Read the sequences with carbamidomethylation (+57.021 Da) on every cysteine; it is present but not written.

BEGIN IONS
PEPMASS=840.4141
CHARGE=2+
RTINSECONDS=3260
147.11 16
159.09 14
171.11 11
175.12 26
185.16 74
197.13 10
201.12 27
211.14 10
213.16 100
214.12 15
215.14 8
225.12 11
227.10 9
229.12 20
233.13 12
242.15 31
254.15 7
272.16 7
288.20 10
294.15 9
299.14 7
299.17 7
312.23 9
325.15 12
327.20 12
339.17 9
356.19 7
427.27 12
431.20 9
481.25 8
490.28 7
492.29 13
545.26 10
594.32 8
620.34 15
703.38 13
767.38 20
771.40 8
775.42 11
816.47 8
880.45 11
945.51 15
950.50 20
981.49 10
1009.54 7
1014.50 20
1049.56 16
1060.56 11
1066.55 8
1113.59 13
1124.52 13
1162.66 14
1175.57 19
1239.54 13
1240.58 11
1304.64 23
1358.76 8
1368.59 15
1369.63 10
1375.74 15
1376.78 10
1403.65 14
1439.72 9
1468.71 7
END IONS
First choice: VLVEDDEIM(+15.99)QGFIR - 90%
Mods: oxidation on M9; Molecular formula: C73H118N18O25S; Precursor error: -5.9 ppm; Explained intensity: 37%; Cleavages seen: 10 of 13; Source protein: Glycodelin (PAEP, P09466); Location: 143-156; Taxon: Homo sapiens; Observed mass: 1678.814 Da
Fragment annotation: 213.16 [b2], 185.16 [a2], 175.12 [y1], 767.38 [y6], 620.34 [y5], 945.51 [y8-CH4SO], 1368.59 [y11], 1239.54 [y10], 492.29 [y4], 1124.52 [y9], 703.38 [y6-CH4SO], 880.45 [y7], 288.20 [y2], 312.23 [b3]

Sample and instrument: The sample analysed here came from Homo sapiens. Conditions of this sample: material: seminal plasma; clinical group: healthy normozoospermic fertile. Digest: trypsin. Instrument | Q Exactive HF.